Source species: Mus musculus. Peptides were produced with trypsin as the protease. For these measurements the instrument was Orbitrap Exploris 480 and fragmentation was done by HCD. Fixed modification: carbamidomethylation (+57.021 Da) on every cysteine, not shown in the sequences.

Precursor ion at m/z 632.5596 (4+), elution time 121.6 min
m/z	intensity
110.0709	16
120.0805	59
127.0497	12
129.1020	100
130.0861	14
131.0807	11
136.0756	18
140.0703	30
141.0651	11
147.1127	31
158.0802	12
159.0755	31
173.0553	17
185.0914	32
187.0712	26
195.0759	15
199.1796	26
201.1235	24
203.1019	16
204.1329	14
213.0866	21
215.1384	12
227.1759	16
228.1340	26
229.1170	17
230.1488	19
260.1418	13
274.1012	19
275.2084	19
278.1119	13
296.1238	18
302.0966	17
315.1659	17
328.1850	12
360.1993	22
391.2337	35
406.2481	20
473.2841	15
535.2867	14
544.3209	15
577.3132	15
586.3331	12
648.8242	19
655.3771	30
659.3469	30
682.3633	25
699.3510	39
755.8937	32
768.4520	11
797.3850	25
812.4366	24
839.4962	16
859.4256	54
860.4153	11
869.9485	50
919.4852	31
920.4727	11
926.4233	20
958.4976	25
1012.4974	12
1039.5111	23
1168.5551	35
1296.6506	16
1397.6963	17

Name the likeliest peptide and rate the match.
1) ETTGDGEVDLLTKELEDFEMKK	0.99

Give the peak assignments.
147.1127	y1
275.2084	y2
406.2481	y3
535.2867	y4
682.3633	y5
797.3850	y6
926.4233	y7
1039.5111	y8
1168.5551	y9
1296.6506	y10
648.8242	y10++
1397.6963	y11
699.3510	y11++
755.8937	y12++
812.4366	y13++
869.9485	y14++
919.4852	y15++
129.1020	y1-H2O
130.0861	y1-NH3
213.0866	b2-H2O
203.1019	a2
274.1012	internal-TGD
302.0966	internal-DGE
328.1850	internal-VDL
120.0805	Imm-F
Likely interfering peptide: INISQVIAVVGQQNVEGK/3 at m/z 632.69, with y2 204.1329, b2 228.1340, b6 655.3771, b8 839.4962, y8 859.4256, y9 958.4976